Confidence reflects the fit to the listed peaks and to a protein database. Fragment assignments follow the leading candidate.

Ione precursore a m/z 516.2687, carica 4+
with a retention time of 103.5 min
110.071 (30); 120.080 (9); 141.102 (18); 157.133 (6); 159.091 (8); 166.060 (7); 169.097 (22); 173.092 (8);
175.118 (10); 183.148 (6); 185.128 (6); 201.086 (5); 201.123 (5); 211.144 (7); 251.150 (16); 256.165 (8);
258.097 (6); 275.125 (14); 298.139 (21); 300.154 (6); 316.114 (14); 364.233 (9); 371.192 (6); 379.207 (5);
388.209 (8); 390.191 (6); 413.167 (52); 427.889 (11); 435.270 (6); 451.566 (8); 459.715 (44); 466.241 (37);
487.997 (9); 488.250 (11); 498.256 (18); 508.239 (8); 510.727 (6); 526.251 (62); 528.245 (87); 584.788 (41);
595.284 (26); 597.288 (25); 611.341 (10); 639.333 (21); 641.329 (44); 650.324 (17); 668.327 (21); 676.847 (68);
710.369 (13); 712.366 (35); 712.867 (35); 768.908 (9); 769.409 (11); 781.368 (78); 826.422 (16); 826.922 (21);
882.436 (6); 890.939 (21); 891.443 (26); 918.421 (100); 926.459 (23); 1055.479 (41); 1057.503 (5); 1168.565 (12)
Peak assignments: 175.118 y1 +R; 379.207 y3 +GF; 466.241 y4 +S; 595.284 y5 +E; 781.368 y6 +W; 918.421 y7 +H; 459.715 y7++; 1055.479 y8 +H; 528.245 y8++; 1168.565 y9 +I; 584.788 y9++; 390.191 y9+++; 641.329 y10++ +L; 427.889 y10+++; 676.847 y11++ +A; 451.566 y11+++; 712.366 y12++ +A; 768.908 y13++ +L; 826.422 y14++ +D; 890.939 y15++ +E; 926.459 y16++ +A; 650.324 y17+++ +P; 487.997 y17++++; 211.144 b2 +IP; 526.251 b5 +AED; 639.333 b6 +L; 710.369 b7 +A; 668.327 y11-NH3++; 882.436 y15-NH3++; 508.239 b5-H2O; 183.148 a2; 498.256 a5; 611.341 a6; 141.102 int(PA-CO); 157.133 int(LA-CO); 169.097 int(PA); 173.092 int(AE-CO); 185.128 int(LA); 201.086 int(AE); 251.150 int(IH); 256.165 int(LAA); 275.125 int(HH); 298.139 int(PAE); 300.154 int(DLA); 316.114 int(AED); 364.233 int(LIH); 371.192 int(DLAA); 388.209 int(IHH); 413.167 int(PAED); 435.270 int(ALIH); 597.288 int(PAEDLA); 110.071 imm(H); 120.080 imm(F); 159.091 imm(W); 488.250 y17++++ isotope; 712.867 y12++ isotope; 769.409 y13++ isotope; 826.922 y14++ isotope; 891.443 y15++ isotope
Possible identities:
  IPAEDLAALIHHWESGFR, probability 0.99
Mods: none | Mass error: +1.2 ppm | Intensity explained: 98% | Bond coverage: 16 of 17 | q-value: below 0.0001 | Species: Toxoplasma gondii

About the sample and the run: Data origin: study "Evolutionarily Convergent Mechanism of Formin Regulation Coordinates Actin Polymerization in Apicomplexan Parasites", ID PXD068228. Source species: Toxoplasma gondii ME49. Sample details: strain: ME49; extract: in-gel tryptic digest. Proteolytic enzyme: trypsin. Spectrometer: Orbitrap Eclipse.